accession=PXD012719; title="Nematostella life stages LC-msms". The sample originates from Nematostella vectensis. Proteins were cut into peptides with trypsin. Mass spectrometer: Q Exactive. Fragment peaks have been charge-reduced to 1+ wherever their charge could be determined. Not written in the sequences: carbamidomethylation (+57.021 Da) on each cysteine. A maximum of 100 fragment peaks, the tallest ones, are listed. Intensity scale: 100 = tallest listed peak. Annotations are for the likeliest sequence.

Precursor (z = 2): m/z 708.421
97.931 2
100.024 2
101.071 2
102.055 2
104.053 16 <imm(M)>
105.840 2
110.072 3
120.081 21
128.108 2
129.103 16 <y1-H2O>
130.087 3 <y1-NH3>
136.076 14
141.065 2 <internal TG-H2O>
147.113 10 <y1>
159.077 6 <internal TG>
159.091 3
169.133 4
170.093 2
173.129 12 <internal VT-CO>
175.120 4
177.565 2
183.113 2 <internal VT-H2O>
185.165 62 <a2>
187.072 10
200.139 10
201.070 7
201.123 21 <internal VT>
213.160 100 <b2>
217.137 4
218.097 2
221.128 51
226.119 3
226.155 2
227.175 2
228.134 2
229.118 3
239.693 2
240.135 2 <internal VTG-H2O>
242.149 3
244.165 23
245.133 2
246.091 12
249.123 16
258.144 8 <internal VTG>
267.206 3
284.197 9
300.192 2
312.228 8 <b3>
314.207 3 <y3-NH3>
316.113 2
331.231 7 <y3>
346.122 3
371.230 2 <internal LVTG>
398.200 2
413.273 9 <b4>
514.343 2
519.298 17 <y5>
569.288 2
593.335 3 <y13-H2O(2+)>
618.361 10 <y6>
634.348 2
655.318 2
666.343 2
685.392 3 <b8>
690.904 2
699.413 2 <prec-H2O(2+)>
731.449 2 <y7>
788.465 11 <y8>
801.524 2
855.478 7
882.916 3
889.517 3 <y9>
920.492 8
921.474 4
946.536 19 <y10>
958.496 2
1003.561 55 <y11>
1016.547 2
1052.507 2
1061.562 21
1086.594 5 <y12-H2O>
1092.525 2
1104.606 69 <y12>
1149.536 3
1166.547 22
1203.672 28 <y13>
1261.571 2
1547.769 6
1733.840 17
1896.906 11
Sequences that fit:
#1 VLVTGGTGLVGMALK	high, 99%
Modifications: none
Elemental formula: C63H114N16O18S
Calculated monoisotopic mass: 1414.8218 Da
Cleavages seen: 11 of 14
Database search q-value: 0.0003
Protein: GDP-L-fucose synthase (NEMVEDRAFT_v1g124032, A7SMS4)
Residues: 20-34
Taxon: Nematostella vectensis
Neutral mass: 1414.827 Da
Order not shown by the fragments: V1-L2, G11-M12, A13-L14